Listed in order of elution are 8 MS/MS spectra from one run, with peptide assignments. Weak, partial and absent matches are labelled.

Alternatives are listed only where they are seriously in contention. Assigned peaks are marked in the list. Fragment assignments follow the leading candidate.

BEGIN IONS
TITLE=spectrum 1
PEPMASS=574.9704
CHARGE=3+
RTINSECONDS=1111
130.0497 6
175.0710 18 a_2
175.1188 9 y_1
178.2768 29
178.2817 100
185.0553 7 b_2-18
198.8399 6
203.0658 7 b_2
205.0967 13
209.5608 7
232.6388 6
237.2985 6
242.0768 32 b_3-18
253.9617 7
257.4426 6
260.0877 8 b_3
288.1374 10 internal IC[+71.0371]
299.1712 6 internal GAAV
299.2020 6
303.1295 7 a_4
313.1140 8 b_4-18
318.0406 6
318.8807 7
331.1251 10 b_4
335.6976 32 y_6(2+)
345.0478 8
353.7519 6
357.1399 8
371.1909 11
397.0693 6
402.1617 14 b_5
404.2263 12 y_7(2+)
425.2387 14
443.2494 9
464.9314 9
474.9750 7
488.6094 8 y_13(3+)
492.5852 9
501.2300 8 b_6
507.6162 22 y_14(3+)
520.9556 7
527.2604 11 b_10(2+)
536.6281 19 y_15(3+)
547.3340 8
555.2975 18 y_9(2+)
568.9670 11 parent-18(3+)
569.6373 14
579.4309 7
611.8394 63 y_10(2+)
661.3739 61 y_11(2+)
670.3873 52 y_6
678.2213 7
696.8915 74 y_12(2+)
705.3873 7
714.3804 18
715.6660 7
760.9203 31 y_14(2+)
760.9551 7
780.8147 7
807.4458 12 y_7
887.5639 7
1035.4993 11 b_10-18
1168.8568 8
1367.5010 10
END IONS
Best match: DSGAAVIC[+71.0371]KHPGIVER (0.90)
Protein: DNA-directed RNA polymerase subunit beta (rpoB, P37870) | Location: 669-684

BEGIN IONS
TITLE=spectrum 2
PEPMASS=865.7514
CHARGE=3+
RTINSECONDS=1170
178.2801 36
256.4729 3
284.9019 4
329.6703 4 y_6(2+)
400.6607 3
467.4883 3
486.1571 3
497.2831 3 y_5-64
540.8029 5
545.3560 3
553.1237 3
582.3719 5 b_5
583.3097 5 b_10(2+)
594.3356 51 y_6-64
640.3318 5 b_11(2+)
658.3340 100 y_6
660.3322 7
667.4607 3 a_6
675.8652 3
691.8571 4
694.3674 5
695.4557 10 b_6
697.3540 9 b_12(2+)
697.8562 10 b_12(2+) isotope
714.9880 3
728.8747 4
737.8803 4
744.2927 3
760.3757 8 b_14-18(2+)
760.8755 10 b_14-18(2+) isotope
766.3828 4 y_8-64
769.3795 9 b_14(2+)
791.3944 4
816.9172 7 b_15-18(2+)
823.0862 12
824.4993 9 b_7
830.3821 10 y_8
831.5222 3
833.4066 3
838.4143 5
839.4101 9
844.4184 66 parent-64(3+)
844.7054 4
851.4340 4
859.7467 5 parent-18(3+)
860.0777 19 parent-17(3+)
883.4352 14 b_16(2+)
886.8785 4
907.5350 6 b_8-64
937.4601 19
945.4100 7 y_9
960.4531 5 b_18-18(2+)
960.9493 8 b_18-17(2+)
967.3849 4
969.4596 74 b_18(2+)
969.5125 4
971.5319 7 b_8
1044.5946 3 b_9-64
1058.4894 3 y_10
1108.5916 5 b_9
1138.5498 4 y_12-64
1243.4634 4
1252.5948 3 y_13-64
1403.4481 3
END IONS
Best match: VRNVLIEM[Oxidation]HGNNGSIDGDPPAAM[Oxidation]R (0.99)
Modifications: oxidation on M8 and oxidation on M23 | Elemental formula: C106H175N35O37S2 | Precursor error: -0.2 ppm | Protein: DNA topoisomerase 4 subunit A (parC, Q45066) | Location: 97-120

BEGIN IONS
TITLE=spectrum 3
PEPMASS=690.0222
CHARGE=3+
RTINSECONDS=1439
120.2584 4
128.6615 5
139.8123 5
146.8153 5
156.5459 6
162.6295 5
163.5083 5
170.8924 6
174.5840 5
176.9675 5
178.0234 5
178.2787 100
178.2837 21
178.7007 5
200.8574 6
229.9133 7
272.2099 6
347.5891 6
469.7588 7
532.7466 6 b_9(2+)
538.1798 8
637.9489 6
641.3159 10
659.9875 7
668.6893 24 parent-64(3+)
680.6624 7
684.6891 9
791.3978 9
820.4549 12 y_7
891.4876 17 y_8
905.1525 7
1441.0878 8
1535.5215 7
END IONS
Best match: GRM[Oxidation]EILNSM[Oxidation]LATLSESRK (0.60)

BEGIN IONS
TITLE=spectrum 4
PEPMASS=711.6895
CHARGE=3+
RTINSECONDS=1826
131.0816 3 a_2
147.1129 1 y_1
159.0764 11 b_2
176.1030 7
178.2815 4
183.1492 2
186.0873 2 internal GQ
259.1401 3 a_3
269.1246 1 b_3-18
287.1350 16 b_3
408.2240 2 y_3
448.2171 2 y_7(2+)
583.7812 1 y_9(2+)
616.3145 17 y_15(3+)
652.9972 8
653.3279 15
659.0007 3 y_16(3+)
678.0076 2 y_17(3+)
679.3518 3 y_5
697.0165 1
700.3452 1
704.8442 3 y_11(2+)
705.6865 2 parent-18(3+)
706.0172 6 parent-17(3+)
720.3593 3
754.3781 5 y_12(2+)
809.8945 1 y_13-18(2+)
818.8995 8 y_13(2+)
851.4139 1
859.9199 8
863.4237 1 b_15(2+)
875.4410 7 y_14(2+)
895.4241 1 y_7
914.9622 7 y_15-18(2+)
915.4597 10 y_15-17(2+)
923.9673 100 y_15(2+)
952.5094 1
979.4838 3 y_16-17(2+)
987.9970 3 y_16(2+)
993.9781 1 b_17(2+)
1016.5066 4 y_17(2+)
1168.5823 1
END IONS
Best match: TGQPLEVIERDTDRDNFK (0.99)
Modifications: none | Elemental formula: C90H145N27O33 | Precursor error: -1.5 ppm | Protein: ATP-dependent Clp protease proteolytic subunit (clpP, P80244) | Location: 158-175

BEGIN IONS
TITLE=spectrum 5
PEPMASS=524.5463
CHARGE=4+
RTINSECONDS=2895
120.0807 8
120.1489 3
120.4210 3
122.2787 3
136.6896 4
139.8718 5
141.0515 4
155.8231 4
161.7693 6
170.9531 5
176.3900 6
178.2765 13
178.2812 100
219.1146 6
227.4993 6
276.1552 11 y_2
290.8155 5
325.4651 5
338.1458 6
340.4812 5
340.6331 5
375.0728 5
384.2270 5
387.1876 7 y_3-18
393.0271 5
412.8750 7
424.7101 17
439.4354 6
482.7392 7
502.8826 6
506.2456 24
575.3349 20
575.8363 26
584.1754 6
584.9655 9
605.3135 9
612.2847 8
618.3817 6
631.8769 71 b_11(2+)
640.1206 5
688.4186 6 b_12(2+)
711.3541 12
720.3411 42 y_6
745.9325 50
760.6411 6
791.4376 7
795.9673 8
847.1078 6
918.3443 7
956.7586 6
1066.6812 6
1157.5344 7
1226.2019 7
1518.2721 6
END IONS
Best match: [Acetyl]-LKPLGDRVVIELVESEEK (0.60)

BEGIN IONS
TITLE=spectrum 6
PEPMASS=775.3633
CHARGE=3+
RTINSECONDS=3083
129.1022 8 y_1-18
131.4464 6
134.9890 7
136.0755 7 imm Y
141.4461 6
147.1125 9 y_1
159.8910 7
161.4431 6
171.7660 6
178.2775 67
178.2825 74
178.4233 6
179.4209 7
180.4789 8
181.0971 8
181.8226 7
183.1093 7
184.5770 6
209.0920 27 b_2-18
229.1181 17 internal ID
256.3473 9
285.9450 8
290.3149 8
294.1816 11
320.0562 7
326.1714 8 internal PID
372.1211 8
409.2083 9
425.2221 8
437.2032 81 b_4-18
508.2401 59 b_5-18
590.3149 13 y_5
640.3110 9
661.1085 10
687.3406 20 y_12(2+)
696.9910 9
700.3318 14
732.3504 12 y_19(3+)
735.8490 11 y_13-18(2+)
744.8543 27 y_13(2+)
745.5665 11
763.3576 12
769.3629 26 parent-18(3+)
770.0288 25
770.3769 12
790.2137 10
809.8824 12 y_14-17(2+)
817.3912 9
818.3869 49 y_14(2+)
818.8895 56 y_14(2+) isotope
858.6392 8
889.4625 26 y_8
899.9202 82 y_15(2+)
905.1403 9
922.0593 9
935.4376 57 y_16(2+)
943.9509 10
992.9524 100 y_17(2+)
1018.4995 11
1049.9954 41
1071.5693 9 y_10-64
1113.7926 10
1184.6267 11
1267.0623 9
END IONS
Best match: EPIDAYFDHTM[Oxidation]VIADNESLK (0.90)
Modifications: oxidation on M11 | Elemental formula: C102H154N24O36S | Precursor error: +0.1 ppm | Protein: Glycine--tRNA ligase beta subunit (glyS, P54381) | Location: 634-653

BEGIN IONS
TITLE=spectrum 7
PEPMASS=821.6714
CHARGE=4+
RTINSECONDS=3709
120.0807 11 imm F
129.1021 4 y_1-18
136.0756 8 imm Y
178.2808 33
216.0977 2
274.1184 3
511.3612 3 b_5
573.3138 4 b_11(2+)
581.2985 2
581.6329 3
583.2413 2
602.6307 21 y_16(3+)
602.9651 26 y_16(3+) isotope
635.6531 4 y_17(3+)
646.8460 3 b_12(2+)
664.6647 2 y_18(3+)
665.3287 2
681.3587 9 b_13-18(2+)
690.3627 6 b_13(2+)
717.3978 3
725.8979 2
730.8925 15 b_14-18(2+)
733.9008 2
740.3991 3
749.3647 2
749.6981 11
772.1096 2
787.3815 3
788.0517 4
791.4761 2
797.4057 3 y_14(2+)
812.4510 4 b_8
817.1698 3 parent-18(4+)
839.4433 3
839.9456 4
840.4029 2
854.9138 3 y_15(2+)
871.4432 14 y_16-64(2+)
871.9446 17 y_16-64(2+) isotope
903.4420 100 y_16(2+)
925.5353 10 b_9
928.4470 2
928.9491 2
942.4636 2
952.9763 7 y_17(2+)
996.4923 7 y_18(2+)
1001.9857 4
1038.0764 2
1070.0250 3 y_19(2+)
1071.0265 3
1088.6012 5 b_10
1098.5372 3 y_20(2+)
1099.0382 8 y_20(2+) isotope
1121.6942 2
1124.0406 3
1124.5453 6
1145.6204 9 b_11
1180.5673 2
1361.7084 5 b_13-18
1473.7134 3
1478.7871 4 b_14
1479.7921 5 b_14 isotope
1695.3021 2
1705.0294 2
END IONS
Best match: KVGLIDADIYGFSVPDM[Oxidation]M[Oxidation]GITVRPTIEGEK (0.90)
Modifications: oxidation on M17 and oxidation on M18 | Elemental formula: C145H235N35O47S2 | Precursor error: +1.5 ppm | Protein: Iron-sulfur cluster carrier protein (salA, P50863) | Location: 137-166

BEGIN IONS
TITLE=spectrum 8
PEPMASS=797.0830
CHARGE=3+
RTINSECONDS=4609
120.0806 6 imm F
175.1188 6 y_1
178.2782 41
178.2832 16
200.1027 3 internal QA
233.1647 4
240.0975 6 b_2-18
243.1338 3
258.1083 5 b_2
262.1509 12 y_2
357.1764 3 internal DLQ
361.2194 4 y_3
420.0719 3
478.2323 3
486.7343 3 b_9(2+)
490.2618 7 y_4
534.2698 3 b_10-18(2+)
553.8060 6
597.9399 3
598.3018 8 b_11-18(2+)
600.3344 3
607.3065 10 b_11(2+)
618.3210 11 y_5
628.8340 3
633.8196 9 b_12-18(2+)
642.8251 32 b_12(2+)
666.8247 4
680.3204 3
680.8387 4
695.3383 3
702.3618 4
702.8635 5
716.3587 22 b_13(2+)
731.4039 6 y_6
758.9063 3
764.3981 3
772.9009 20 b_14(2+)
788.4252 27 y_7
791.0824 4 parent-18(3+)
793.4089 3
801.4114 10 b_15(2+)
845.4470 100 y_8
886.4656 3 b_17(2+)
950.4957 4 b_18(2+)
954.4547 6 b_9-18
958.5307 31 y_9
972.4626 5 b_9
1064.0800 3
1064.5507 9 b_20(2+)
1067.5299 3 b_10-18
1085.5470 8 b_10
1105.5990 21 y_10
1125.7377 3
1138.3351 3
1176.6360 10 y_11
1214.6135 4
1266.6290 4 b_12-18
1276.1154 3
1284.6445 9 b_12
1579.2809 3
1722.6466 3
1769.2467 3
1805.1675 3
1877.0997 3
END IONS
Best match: EQSGKIDVDLQAFLGGLQEVSR (0.99)
Modifications: none | Elemental formula: C103H169N29O36 | Precursor error: -0.6 ppm | Protein: Heme-based aerotactic transducer HemAT (hemAT, O07621) | Location: 393-414

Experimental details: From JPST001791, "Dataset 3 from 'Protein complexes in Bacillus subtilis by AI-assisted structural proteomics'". The specimen is from Bacillus subtilis subsp. subtilis str. 168. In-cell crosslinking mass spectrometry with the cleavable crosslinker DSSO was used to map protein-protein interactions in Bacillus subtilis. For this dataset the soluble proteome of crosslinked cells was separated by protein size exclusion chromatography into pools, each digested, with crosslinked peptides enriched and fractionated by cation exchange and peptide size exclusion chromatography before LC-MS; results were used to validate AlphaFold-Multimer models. Recorded for this sample: strain: 168; material: cells, soluble proteome; treatment: in-cell crosslinking with DSSO; extract: crosslinked peptides enriched by cation exchange and size exclusion chromatography. Digestion: trypsin. The experiment used Orbitrap Fusion Lumos as its mass spectrometer.